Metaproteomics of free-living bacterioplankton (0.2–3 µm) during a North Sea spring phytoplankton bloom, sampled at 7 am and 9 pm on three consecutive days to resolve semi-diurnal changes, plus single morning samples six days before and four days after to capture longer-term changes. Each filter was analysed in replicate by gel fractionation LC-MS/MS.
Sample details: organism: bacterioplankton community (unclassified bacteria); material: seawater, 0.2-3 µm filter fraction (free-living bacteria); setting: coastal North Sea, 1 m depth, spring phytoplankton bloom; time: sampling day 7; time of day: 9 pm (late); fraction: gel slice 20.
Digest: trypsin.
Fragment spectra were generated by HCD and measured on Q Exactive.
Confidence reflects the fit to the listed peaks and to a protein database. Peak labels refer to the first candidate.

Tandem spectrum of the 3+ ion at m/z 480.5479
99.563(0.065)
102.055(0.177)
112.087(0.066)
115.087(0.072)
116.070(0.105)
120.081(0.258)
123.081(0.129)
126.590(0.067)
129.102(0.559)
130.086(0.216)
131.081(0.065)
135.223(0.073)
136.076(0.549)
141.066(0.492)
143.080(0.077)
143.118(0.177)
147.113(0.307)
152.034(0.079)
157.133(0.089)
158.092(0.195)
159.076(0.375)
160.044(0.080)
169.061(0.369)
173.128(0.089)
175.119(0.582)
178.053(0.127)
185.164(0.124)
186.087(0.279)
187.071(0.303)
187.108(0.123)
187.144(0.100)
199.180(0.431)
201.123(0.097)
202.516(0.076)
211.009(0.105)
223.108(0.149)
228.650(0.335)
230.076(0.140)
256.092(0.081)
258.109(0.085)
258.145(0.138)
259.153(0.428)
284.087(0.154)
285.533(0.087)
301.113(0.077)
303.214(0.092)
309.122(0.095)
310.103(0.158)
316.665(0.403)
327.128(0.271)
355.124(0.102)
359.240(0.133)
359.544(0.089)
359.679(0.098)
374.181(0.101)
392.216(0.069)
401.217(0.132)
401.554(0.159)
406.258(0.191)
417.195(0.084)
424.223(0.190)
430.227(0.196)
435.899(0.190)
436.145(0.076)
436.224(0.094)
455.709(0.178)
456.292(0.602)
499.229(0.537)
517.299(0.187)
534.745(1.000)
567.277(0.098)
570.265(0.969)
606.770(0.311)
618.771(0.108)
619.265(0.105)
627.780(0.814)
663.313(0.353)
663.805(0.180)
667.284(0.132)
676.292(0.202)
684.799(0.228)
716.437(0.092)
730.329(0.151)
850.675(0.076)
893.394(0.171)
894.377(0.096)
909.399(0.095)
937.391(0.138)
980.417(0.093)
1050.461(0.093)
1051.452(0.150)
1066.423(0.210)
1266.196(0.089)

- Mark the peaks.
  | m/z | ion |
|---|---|
| 112.087 | imm R-NH3 |
| 115.087 | int(AA-CO) |
| 131.081 | int(AS-CO) |
| 136.076 | imm Y |
| 141.066 | int(AS-H2O) |
| 143.080 | int(AA) |
| 158.092 | a_2 |
| 159.076 | int(AS) |
| 169.061 | b_2-NH3 |
| 175.119 | y_1 |
| 186.087 | b_2 |
| 187.071 | int(DA) |
| 230.076 | int(ND) |
| 258.109 | int(DAA) |
| 259.153 | y_3++ |
| 284.087 | b_3-NH3 |
| 301.113 | b_3 |
| 316.665 | y_4++ |
| 355.124 | b_4-NH3 |
| 374.181 | y_5++ |
| 455.709 | y_6++ |
| 499.229 | y_7++ |
| 517.299 | y_3 |
| 534.745 | y_8++ |
| 570.265 | y_9++ |
| 618.771 | y_10-H2O++ |
| 619.265 | y_10-NH3++ |
| 627.780 | y_10++ |
| 676.292 | y_11-NH3++ |
| 684.799 | y_11++ |
| 730.329 | y_5-NH3 |
| 893.394 | y_6-NH3 |
| 980.417 | y_7-NH3 |
| 1050.461 | y_8-H2O |
| 1051.452 | y_8-NH3 |

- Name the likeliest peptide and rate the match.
  ANDAASYDDWRR 99%

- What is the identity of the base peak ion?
  Identity of m/z 534.745: y_8++ - the last 8 residues (ASYDDWRR), charge 2+.

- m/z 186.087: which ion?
  m/z 186.087 corresponds to b_2, i.e. the first 2 residues (AN), charge 1+.

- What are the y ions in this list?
  y1, y3, y4, y5, y6, y7, y8, y9, y10 and y11.